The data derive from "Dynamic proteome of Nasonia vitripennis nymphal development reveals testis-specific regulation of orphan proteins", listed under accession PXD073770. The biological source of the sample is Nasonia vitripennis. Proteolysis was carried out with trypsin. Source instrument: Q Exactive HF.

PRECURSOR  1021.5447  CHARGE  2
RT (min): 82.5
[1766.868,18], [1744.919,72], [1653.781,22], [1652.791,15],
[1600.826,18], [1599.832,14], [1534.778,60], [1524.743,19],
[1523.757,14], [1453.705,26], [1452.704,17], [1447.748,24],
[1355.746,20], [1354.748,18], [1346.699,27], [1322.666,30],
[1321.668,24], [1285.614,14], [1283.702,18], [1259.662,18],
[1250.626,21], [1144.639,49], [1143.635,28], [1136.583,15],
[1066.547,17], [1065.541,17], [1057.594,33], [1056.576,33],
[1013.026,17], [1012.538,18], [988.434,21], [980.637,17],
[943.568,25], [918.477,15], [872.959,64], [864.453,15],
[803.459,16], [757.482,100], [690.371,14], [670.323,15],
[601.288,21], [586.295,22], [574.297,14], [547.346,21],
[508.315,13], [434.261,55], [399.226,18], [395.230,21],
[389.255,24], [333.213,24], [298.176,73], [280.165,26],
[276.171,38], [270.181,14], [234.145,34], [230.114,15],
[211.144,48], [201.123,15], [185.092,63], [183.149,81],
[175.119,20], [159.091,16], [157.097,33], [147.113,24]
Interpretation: SPIPISTSDSNWPLLTVSK (very high)
Chemical formula: C92H148N22O30 | Monoisotopic mass: 2041.0732 Da | Matched intensity: 64% | Bond coverage: 16 of 18 | Protein's organism: Nasonia vitripennis | Measured neutral mass: 2041.075 Da | Order not shown by the fragments: S1-P2, P13-L14
Peak identities:
y1 +K	147.113
y2 +S	234.145
y3 +V	333.213
y4 +T	434.261
y5 +L	547.346
y7 +PL	757.482
y8 +W	943.568
y9 +N	1057.594
y10 +S	1144.639
y11 +D	1259.662
y12 +S	1346.699
y13 +T	1447.748
y14 +S	1534.778
y16 +PI	1744.919
y16²⁺	872.959
b2 +SP	185.092
b3 +I	298.176
b4 +P	395.230
b5 +I	508.315
b12	1285.614
y16-NH3²⁺	864.453
b3-H2O	280.165
a2	157.097
a3	270.181
precursor-H2O²⁺	1012.538
precursor-NH3²⁺	1013.026
internal PI-CO	183.149
internal IS	201.123
internal PI	211.144
internal PIST	399.226
internal PISTSD	601.288
imm(W)	159.091
Another precursor seems to contribute: QTIVNMANLGLNVVVEGNR [z=2] - y1 175.119, b2 230.114, y5 574.297, y10 1056.576, y12 1283.702, y13 1354.748, y15 1599.832